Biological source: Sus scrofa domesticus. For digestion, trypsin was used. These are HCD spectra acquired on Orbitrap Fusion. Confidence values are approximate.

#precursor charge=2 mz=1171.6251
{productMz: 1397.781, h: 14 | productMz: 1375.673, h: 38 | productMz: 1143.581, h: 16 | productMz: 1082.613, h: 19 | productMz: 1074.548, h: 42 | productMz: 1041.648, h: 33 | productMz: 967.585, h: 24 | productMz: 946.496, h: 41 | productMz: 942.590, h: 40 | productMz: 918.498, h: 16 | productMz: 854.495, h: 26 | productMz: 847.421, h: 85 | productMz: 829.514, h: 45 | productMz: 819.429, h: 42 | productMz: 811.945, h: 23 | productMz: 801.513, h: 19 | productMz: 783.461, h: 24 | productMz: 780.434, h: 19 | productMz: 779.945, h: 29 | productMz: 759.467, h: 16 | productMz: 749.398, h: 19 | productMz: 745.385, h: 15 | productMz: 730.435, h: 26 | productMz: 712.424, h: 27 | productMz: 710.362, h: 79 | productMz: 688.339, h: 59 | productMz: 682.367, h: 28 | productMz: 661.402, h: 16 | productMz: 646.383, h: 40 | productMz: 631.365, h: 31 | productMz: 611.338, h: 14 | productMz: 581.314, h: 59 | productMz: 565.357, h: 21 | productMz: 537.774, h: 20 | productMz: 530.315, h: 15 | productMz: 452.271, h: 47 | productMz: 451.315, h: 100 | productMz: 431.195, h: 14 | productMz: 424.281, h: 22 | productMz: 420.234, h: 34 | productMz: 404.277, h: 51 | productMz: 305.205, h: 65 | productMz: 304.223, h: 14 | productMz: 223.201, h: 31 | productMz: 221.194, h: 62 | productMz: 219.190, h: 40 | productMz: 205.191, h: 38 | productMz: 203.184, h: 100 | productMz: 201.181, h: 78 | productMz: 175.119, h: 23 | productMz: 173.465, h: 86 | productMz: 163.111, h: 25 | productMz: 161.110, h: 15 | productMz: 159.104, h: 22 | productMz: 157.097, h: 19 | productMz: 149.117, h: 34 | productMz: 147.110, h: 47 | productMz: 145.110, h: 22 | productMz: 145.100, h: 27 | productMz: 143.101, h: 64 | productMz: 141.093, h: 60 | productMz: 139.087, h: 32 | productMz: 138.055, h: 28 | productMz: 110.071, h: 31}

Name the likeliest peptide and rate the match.
- [+304.2054]-FEEHVQSVDIAAFNK[+304.2054] (confidence 99%)

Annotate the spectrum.
451.315 = y1, 565.357 = y2, 712.424 = y3, 783.461 = y4, 854.495 = y5, 967.585 = y6, 1082.613 = y7, 581.314 = b2, 710.362 = b3, 847.421 = b4, 946.496 = b5, 1074.548 = b6, 1375.673 = b9, 688.339 = b9²⁺, 424.281 = a1, 682.367 = a3, 819.429 = a4, 918.498 = a5, 110.071 = imm. H